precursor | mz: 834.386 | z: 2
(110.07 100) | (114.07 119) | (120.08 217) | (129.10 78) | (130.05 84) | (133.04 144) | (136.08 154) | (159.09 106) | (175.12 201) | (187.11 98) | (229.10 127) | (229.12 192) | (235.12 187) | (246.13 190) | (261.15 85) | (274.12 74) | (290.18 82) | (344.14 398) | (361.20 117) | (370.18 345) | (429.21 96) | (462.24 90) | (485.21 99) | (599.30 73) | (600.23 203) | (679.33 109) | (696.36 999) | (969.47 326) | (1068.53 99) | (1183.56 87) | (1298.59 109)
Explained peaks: y1+ at 175.12 | y2+ at 361.20 | y3+ at 462.24 | y4+ at 599.30 | y5+ at 696.36 | y7+ at 969.47 | y8+ at 1068.53 | y9+ at 1183.56 | y10+ at 1298.59 | b3+ at 370.18 | b4+ at 485.21 | b5+ at 600.23 | y5-NH3+ at 679.33 | a2+ at 229.10 | int. LD at 229.12 | int. PH at 235.12 | int. C[Carbamidomethyl]I-CO at 246.13 | int. C[Carbamidomethyl]I at 274.12 | int. LDD at 344.14 | Imm-H at 110.07 | Imm-C(cam) at 133.04 | Imm-W at 159.09
Best match: C[Pyro-carbamidomethyl]ILDDVC[Carbamidomethyl]IPHTWR
Chance of being right: 70%

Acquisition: Derived from Rattus norvegicus. The sample: method: nanoLC-MS/MS, data-dependent acquisition, label-free. Protease for the digest: trypsin.